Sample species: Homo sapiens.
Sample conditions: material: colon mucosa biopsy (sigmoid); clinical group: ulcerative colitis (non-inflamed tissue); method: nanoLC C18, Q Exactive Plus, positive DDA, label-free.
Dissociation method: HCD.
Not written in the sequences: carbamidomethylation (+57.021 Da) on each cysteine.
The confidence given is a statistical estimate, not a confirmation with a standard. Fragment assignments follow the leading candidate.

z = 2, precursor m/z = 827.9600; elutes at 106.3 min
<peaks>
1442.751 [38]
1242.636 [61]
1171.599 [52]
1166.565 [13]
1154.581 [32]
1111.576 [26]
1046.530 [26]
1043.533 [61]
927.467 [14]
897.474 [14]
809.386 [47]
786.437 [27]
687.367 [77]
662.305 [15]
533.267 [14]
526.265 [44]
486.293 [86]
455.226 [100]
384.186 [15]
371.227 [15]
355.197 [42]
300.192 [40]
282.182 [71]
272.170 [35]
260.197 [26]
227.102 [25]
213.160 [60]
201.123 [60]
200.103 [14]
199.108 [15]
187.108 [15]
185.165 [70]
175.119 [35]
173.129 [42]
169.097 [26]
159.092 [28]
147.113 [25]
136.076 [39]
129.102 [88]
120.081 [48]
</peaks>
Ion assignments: 260.20 [y(2)], 486.29 [y(4)], 687.37 [y(7)], 786.44 [y(8)], 1043.53 [y(10)], 1171.60 [y(11)], 1242.64 [y(12)], 1442.75 [y(14)], 213.16 [b(2)], 300.19 [b(3)], 371.23 [y(3)-H2O], 897.47 [y(9)-NH3], 1154.58 [y(11)-NH3], 282.18 [b(3)-H2O], 185.17 [a(2)], 173.13 [int. LS-CO], 199.11 [int. PE-CO], 200.10 [int. AQ], 201.12 [int. LS], 227.10 [int. PE], 355.20 [int. PEK]
Putative IDs:
1. VLSLAQEQVGGSPEKL - 99%
Matched intensity: 59%; Cleavages seen: 9 of 15; Measured neutral mass: 1653.905 Da